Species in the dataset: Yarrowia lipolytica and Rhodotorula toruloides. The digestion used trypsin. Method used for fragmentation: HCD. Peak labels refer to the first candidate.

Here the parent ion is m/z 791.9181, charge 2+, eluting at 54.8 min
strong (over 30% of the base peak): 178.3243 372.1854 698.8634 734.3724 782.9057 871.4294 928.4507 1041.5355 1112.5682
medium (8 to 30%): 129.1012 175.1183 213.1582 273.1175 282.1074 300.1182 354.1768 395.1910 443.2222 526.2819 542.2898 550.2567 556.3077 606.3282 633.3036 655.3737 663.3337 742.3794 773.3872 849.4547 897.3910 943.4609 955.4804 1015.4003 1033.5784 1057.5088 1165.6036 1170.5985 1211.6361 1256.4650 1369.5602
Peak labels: 175.1183 y1; 273.1175 internal-SGGA; 354.1768 b5-18; 372.1854 b5; 542.2898 b7; 550.2567 y6; 606.3282 y13(2+); 655.3737 b8; 663.3337 y7; 698.8634 y16(2+); 734.3724 y8; 742.3794 y17(2+); 782.9057 precursor-18(2+); 849.4547 b10; 871.4294 y9; 928.4507 y10; 1033.5784 b12; 1041.5355 y11; 1112.5682 y12; 1211.6361 y13
Leading candidate: VSGGAVALGHALGSSGSR (prob. 99%)
Formula: C65H111N23O23 | Theoretical neutral mass: 1581.8223 Da | Error: -0.4 ppm